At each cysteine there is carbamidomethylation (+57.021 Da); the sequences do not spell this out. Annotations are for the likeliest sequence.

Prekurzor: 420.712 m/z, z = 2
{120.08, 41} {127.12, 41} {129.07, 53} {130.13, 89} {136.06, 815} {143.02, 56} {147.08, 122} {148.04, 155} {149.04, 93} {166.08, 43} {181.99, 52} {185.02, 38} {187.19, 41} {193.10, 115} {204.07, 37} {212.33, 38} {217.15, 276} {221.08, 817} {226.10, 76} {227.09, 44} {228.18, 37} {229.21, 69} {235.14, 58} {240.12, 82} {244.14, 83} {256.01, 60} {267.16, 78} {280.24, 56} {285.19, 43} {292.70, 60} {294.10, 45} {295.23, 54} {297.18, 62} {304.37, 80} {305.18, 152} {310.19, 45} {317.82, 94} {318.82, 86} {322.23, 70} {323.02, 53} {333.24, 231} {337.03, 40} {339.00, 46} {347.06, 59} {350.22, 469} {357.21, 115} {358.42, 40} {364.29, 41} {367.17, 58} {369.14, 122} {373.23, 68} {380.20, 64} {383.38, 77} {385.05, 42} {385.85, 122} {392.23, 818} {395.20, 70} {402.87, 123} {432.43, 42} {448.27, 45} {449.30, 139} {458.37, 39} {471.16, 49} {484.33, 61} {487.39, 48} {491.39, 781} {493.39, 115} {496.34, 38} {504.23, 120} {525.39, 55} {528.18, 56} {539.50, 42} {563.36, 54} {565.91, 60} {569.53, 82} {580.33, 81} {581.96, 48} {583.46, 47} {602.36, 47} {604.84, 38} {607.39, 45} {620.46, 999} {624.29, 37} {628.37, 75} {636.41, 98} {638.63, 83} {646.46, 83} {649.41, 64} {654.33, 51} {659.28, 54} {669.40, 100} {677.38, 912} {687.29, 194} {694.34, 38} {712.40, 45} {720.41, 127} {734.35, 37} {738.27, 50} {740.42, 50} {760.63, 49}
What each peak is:
- y1-NH3, 130.13
- y1, 147.08
- a2, 193.10
- b2, 221.08
- y3, 305.18
- a3, 322.23
- b3, 350.22
- y4, 392.23
- b4, 449.30
- y5, 491.39
- y6-H2O, 602.36
- y6, 620.46
- y7, 677.38
- b7, 694.34
Sequence: YGEVSSAK - very strong
Mods: none
Cleavages seen: 6 of 7
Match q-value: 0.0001
Measured neutral mass: 839.409 Da
Residues whose order the peaks leave open: S6-A7

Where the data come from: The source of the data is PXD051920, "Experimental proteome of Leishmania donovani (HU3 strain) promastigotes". Sample: Leishmania donovani. Proteins were digested with trypsin. Spectra were acquired on LTQ Orbitrap Velos. Low-resolution MS/MS; allow 0.5 m/z on fragment masses.